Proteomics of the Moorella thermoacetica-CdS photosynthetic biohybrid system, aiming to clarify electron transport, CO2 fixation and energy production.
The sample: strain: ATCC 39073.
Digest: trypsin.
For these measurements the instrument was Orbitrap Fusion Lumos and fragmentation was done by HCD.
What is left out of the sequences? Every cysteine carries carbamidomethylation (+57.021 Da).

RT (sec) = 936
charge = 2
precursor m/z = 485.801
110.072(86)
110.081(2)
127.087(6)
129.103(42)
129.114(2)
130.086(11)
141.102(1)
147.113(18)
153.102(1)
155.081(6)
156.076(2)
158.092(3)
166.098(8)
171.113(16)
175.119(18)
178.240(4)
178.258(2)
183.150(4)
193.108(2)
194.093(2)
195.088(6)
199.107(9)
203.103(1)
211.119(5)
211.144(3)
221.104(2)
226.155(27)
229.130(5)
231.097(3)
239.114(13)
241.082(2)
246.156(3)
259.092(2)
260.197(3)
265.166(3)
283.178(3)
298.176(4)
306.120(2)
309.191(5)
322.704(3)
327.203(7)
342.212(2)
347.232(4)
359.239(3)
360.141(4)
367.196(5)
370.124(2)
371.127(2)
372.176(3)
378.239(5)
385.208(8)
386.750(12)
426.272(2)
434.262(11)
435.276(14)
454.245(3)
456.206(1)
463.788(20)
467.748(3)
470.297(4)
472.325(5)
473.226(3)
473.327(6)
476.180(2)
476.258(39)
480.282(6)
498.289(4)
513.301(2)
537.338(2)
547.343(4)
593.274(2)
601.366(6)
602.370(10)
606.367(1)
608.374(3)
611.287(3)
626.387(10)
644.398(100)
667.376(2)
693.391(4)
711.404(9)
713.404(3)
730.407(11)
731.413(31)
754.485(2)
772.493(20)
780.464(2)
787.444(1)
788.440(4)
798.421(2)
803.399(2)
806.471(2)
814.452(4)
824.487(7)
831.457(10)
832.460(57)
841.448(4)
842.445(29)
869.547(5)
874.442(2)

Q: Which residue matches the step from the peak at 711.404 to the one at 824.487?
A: Gap of 113.083 observed, consistent with residue mass 113.084 for leucine or isoleucine (L/I).

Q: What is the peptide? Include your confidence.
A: TPKPISSLK
Estimated confidence: 99%

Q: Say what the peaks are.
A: 129.103 y1-H2O, 130.086 y1-NH3, 147.113 y1, 171.113 a2, 199.107 b2, 260.197 y2, 298.176 internal-PIS, 309.191 b3-H2O, 322.704 y6^2, 327.203 b3, 347.232 y3, 378.239 y7-NH3^2, 385.208 internal-PISS, 386.750 y7^2, 426.272 y8-H2O^2, 434.262 y4, 435.276 y8^2, 498.289 internal-PISSL, 537.338 b5, 547.343 y5, 606.367 b6-H2O, 626.387 y6-H2O, 644.398 y6, 693.391 b7-H2O, 711.404 b7, 754.485 y7-H2O, 772.493 y7, 806.471 b8-H2O, 824.487 b8, 869.547 y8
Likely co-fragmented peptide: HTEELIAR, 2+, precursor 484.76. Ions: 175.119 y1, 239.114 b2, 246.156 y2, 359.239 y3, 472.325 y4, 601.366 y5, 730.407 y6, 831.457 y7